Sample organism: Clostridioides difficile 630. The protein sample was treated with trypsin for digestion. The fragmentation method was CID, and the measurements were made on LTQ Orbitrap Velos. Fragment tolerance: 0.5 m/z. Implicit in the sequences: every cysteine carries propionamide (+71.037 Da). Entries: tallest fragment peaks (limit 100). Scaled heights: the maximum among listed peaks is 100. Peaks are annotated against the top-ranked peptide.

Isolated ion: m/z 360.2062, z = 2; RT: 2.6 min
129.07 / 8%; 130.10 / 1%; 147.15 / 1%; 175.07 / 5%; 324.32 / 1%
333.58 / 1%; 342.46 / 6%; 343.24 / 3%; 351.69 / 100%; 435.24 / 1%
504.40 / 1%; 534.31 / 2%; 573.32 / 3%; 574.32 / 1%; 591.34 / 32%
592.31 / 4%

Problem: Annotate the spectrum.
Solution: y1 +K 147.15, y5 534.31, y6 +G 591.34, y1-H2O 129.07, prec-H2O++ 351.69, y6 isotope 592.31

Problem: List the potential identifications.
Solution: KGVNSSK
How sure: 99%
Competing matches: none in contention

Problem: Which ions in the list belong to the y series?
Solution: y1, y5 and y6.

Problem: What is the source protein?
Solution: Phosphohexomutase (CD630_23180, Q185J2), residues 179 to 185.

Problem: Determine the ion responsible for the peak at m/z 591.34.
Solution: The ion y6 accounts for m/z 591.34: the last 6 residues (GVNSSK), charge 1+.

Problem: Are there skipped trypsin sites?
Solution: The count is 1, after K1.